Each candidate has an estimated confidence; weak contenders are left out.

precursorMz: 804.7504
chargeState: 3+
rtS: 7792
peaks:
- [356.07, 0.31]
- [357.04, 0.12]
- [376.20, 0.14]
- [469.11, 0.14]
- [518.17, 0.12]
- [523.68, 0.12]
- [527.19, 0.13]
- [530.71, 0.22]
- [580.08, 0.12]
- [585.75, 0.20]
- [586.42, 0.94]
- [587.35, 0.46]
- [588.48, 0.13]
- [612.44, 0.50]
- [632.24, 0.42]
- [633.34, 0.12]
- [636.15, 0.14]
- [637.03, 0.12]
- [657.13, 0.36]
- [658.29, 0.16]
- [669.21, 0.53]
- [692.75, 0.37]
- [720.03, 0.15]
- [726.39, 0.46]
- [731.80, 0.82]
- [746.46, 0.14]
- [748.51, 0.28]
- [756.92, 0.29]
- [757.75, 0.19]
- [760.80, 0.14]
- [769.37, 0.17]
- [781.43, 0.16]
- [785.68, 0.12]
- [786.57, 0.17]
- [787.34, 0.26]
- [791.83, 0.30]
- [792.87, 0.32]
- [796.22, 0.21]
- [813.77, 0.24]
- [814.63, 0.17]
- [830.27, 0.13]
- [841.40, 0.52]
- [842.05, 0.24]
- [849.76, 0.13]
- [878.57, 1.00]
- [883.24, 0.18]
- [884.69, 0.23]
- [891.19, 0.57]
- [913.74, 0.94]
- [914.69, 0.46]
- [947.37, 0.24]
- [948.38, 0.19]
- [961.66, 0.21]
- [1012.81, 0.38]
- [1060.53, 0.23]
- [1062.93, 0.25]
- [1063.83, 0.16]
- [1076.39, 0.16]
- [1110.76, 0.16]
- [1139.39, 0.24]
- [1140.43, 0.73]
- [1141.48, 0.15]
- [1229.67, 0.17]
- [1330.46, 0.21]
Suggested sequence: (tmt)-DTLLQMEYLDMVVNETLR 90%
Modified residues: a TMT 6/10/11-plex tag on the N-terminus
Theoretical neutral mass: 2411.2279 Da
Precursor mass error: +0.6 ppm
Bond coverage: 9 of 17
Order not fixed by the main ion series: D1-E7, Y8-L9, L17-R18
Fragment matches: 518.17 (y4), 632.24 (y5), 961.66 (y8), 1076.39 (y9), 1060.53 (b7), 669.21 (b9++), 726.39 (b10++), 791.83 (b11++), 841.40 (b12++), 891.19 (b13++), 1012.81 (b15++), 1062.93 (b16++), 1110.76 (b17-H2O++), 633.34 (y5 iso1)

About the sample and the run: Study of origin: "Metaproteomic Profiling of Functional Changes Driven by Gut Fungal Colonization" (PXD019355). This one is from Mus musculus. Recorded for this sample: material: jejunal tissue. The peptides result from digestion with trypsin. Spectra from Orbitrap Fusion Lumos, fragmentation method CID. Fragment masses are of low resolution, good to about 0.5 m/z.